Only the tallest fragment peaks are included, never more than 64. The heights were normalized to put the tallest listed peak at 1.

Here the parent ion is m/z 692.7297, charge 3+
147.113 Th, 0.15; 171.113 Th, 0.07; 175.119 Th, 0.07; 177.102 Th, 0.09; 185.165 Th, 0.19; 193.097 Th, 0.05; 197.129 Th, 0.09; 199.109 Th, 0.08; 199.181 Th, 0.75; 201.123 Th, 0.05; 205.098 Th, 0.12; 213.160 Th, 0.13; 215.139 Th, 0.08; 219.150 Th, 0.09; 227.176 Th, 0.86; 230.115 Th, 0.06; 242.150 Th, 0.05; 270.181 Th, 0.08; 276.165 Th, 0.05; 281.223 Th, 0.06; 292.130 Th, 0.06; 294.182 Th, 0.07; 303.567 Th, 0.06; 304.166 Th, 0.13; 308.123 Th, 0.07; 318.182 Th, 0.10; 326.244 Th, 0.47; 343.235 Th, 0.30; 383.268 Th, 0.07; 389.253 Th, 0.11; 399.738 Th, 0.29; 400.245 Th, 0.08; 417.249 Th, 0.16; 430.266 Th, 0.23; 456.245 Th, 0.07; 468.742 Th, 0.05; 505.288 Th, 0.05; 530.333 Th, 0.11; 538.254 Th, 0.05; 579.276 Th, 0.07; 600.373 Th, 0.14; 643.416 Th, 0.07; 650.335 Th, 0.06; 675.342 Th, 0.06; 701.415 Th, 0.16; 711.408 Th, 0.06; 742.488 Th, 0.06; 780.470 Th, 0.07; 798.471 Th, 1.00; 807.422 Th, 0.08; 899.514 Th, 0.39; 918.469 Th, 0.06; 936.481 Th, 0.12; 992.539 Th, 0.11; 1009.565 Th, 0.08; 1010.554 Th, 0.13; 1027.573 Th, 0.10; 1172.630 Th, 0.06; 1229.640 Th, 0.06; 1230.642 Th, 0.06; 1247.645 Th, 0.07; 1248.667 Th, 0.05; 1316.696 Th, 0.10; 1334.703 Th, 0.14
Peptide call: LIVIGFVSGYQTPTGLSPVK
Confidence in the match: 0.99
Modified residues: none | Elemental formula: C98H158N22O27 | Mass error: +0.3 ppm | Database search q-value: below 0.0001 | Taxon: Bos taurus | Neutral mass: 2075.167 Da | Stretches of unproven order: I4-F6, G9-Y10, G15-L16, P18-V19
What each peak is:
y1 147.113
internal IG 171.113
internal GF-CO 177.102
internal IV-CO 185.165
internal PV 197.129
internal TP 199.109
a2 199.181
internal LS 201.123
internal GF 205.098
internal IV 213.160
b2 227.176
internal QT 230.115
internal VIG 270.181
internal YQ 292.130
internal GFV 304.166
internal SGY 308.123
internal IGF 318.182
b3 326.244
y3 343.235
internal IVIG 383.268
y8++ 399.738
internal VIGF 417.249
y4 430.266
internal PTGLS 456.245
y10-H2O++ 505.288
y6 600.373
b6 643.416
y7 701.415
b7 742.488
y8-H2O 780.470
y8 798.471
y9 899.514
y10-H2O 1009.565
y10-NH3 1010.554
y10 1027.573
y11-H2O 1172.630
y12-H2O 1229.640
y12-NH3 1230.642
y12 1247.645
y13-H2O 1316.696
y13 1334.703

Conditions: The sample was taken from Bos taurus. Recorded for this sample: strain: German Holstein; material: kidney cortex and medulla; medium: total mixed ration, 15% crude protein. The proteins underwent trypsin digestion. Acquired on Q Exactive HF.